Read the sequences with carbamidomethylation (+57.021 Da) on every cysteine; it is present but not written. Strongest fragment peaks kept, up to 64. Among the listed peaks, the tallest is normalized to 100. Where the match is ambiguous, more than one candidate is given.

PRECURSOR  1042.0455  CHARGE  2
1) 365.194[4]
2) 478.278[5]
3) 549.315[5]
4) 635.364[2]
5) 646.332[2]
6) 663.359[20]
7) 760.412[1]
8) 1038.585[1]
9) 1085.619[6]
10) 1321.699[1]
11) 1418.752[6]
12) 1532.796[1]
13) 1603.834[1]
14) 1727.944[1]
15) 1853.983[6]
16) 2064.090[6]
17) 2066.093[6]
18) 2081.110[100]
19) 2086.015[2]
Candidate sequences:
#1 VQHIAN(deam)PPADGSSIAYTLVK with an M+1 precursor (0.85)
Formula: C93H148N24O30
Theoretical neutral mass: 2081.0793 Da
Share of listed intensity explained: 14%
Order taken from the database: V1-H3, P8-D10, G11-K20
Peak identities:
b3	365.194
b4	478.278
b5	549.315
b6-H2O	646.332
y10	1038.585
y13	1321.699
y14	1418.752

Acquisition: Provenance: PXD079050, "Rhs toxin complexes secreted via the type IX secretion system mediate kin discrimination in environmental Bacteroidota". Origin (species): Chryseobacterium nematophagum. Sample details: material: culture supernatant (secreted proteins); genotype: wild type; time: overnight culture; extract: TCA precipitation. Protease used: trypsin. Instrument | timsTOF HT.